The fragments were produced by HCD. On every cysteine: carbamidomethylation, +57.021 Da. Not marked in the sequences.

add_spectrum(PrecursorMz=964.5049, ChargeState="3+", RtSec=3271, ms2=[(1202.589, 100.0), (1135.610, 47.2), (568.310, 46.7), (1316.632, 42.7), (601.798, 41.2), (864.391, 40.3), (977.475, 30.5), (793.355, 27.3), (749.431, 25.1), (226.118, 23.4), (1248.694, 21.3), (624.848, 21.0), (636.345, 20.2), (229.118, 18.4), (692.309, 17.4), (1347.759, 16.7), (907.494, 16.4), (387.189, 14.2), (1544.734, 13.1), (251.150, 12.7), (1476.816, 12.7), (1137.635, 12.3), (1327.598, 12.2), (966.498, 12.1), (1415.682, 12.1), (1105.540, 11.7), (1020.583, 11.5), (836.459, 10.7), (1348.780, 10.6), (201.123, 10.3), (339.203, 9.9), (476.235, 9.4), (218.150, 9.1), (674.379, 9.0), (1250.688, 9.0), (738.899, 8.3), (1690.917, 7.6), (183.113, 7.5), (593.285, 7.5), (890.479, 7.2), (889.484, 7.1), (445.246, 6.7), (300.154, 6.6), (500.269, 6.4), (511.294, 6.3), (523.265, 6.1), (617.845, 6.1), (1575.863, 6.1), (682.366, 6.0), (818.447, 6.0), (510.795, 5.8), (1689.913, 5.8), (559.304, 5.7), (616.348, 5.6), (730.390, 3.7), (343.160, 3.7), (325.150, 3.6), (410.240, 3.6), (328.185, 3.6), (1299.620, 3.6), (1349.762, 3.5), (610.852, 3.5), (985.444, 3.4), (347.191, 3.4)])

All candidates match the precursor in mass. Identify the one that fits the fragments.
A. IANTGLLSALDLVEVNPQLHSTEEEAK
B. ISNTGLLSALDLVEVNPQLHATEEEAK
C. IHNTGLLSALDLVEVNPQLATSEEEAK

Answer C: IHNTGLLSALDLVEVNPQLATSEEEAK. The b and y ions that match come to 4 for A, 4 for B and 31 for C.

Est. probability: 99%
Assignments: 201.123 = y2-NH3+; 218.150 = y2+; 226.118 = internal-PQ; 229.118 = internal-LD; 251.150 = b2+; 300.154 = internal-ALD; 325.150 = internal-EVN-H2O; 328.185 = internal-DLV; 339.203 = internal-PQL; 343.160 = internal-EVN; 347.191 = y3+; 387.189 = internal-SALD; 410.240 = internal-PQLA; 445.246 = b9-H2O++; 476.235 = y4+; 510.795 = b10++; 511.294 = b10++ M+1; 523.265 = b5+; 559.304 = b11-H2O++; 568.310 = b11++; 593.285 = y11-NH3++; 601.798 = y11++; 624.848 = b12++; 636.345 = b6+; 674.379 = b13++; 692.309 = y6+; 730.390 = b14-NH3++; 738.899 = b14++; 749.431 = b7+; 793.355 = y7+; 818.447 = b8-H2O+; 836.459 = b8+; 864.391 = y8+; 889.484 = b9-H2O+; 890.479 = b9-NH3+; 907.494 = b9+; 977.475 = y9+; 1020.583 = b10+; 1105.540 = y10+; 1135.610 = b11+; 1202.589 = y11+; 1248.694 = b12+; 1299.620 = y12-NH3+; 1316.632 = y12+; 1347.759 = b13+; 1415.682 = y13+; 1476.816 = b14+; 1544.734 = y14+; 1575.863 = b15+; 1689.913 = b16+; 1690.917 = b16+ M+1